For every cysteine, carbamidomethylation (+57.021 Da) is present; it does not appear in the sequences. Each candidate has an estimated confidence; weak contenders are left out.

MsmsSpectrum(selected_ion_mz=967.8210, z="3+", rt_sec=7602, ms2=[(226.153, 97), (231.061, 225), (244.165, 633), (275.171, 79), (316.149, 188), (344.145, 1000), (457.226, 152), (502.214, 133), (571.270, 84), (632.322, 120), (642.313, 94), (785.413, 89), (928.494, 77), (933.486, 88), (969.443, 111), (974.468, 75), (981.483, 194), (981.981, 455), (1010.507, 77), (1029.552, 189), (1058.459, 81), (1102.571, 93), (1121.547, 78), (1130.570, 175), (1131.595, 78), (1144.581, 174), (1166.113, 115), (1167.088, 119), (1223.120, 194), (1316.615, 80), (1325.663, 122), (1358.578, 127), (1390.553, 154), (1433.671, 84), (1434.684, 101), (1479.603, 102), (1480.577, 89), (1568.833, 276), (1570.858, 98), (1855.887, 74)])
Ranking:
* DDLINAGANYTGKPVEVDGNLITATDPK | 90%
Mods: none | Chemical formula: C125H201N33O46 | Mass error: +0.3 ppm | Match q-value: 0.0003 | Source protein: Protease I (pfpI, O66869) | Taxon: Aquifex aeolicus | Precursor neutral mass: 2900.441 Da
Fragment annotation:
- 344.145: b3
- 244.165: y2
- 1568.833: y15
- 231.061: b2
- 1223.120: y24++
- 1029.552: y10
- 316.149: a3
- 1130.570: y22++
- 1144.581: y11
- 457.226: b4
- 632.322: y6
- 1166.113: y23++
- 226.153: y2-H2O
- 642.313: b6
- 571.270: b5
- 1316.615: b13-NH3
- 1855.887: b18-NH3

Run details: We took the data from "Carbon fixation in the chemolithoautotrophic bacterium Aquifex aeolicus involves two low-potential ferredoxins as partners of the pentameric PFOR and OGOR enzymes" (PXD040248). Species: Aquifex aeolicus. Conditions of this sample: strain: VF5; material: cells; medium: SME mineral medium with H2/CO2 and thiosulfate; time: late exponential phase; extract: soluble fraction. Enzyme used for proteolysis: trypsin. Spectra were recorded on Q Exactive using HCD fragmentation.